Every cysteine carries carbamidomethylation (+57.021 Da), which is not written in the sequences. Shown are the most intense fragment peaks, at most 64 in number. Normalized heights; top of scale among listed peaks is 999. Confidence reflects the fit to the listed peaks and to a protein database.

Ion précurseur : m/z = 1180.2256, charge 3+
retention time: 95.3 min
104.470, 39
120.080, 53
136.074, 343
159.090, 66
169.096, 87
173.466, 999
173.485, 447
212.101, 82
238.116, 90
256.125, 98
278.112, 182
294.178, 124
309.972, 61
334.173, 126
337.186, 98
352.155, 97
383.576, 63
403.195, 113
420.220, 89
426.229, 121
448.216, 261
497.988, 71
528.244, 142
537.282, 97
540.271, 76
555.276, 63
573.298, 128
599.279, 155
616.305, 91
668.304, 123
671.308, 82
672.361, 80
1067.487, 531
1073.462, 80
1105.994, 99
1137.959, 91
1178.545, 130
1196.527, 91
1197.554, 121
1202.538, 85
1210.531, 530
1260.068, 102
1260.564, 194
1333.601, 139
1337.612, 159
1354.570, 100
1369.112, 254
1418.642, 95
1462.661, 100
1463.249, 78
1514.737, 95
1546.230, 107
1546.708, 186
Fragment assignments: 294.178 (y(2)), 537.282 (y(4)), 1067.487 (y(9)), 1196.527 (y(10)), 1210.531 (y(21)^2), 1260.068 (y(22)^2), 1333.601 (y(23)^2), 1369.112 (y(24)^2), 1418.642 (y(25)^2), 1546.230 (y(28)^2), 334.173 (b(3)), 448.216 (b(4)), 616.305 (b(6)), 528.244 (b(5)-NH3), 599.279 (b(6)-NH3), 420.220 (a(4)), 169.096 (PA internal), 212.101 (NP internal), 238.116 (PAS-H2O internal), 256.125 (PAS internal), 278.112 (YN internal), 426.229 (PASVA internal), 573.298 (PASVAF internal), 120.080 (F immonium), 136.074 (Y immonium), 159.090 (W immonium), 1260.564 (y(22)^2 M+1)
Top hit: IGYNPASVAFVPISGWHGDNM[Oxidation]LEPSTNMGWFK
Assignment confidence: 90%
Mods: oxidation on M21
Mass error: +1.8 ppm
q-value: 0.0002
From protein: Elongation factor 1-alpha (ROHU_020751, A0A498N372)
Precursor neutral mass: 3537.655 Da

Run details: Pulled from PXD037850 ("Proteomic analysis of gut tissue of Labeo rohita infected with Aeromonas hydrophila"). Sampled organism(s): Labeo rohita. Sample details: material: intestine tissue; treatment: vehicle (PBS injection); time: 48 hours post infection. The digesting enzyme was trypsin. Precursors were fragmented using HCD; instrument: Orbitrap Fusion.